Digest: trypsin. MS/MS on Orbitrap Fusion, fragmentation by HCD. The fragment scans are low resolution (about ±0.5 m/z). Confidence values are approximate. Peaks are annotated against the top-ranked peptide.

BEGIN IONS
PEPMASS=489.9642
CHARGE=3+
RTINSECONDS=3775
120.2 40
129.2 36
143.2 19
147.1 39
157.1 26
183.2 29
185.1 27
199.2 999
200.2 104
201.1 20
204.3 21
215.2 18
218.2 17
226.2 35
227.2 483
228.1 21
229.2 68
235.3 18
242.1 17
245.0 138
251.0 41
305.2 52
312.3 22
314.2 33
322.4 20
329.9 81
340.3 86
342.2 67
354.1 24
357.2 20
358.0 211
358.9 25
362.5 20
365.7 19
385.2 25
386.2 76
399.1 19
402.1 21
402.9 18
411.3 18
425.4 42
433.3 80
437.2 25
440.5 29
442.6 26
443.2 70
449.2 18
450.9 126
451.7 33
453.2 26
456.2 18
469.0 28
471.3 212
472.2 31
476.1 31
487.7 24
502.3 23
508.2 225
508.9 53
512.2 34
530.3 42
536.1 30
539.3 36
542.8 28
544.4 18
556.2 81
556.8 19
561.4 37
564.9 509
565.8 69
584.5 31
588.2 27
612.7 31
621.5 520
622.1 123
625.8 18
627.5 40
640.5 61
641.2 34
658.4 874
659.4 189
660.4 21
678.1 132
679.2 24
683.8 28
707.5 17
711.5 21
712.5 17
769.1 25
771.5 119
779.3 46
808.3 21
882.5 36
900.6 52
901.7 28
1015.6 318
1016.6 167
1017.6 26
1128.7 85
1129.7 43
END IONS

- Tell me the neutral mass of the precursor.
  Take the m/z, subtract 1.00728, multiply what remains by 3, and you get 1466.871 Da.

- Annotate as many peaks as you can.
  147.1 = y1 +K | 204.3 = y2 +G | 305.2 = y3 +T | 433.3 = y5 +GA | 561.4 = y6 +K | 658.4 = y7 +P | 329.9 = y7++ | 771.5 = y8 +I | 900.6 = y9 +E | 450.9 = y9++ | 1015.6 = y10 +D | 508.2 = y10++ | 1128.7 = y11 +L | 564.9 = y11++ | 621.5 = y12++ +I | 678.1 = y13++ +L | 227.2 = b2 +IL | 340.3 = b3 +I | 129.2 = y1-H2O | 640.5 = y7-H2O | 199.2 = a2 | 312.3 = a3 | 659.4 = y7 iso1 | 901.7 = y9 iso1 | 1016.6 = y10 iso1 | 1129.7 = y11 iso1

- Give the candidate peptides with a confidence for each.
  {"ILILDEIPKGATGK": "99%"}

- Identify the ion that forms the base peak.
  m/z 199.2 is labelled a2, which refers to the first 2 residues (IL), charge 1+, minus CO.

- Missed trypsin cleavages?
  Cleavage did not occur after K9; the total is 1.

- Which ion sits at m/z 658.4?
  Assignment for m/z 658.4: y7, i.e. the last 7 residues (PKGATGK), charge 1+.

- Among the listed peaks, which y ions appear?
  y1, y2, y3, y5, y6, y7, y8, y9, y10, y11, y12 and y13.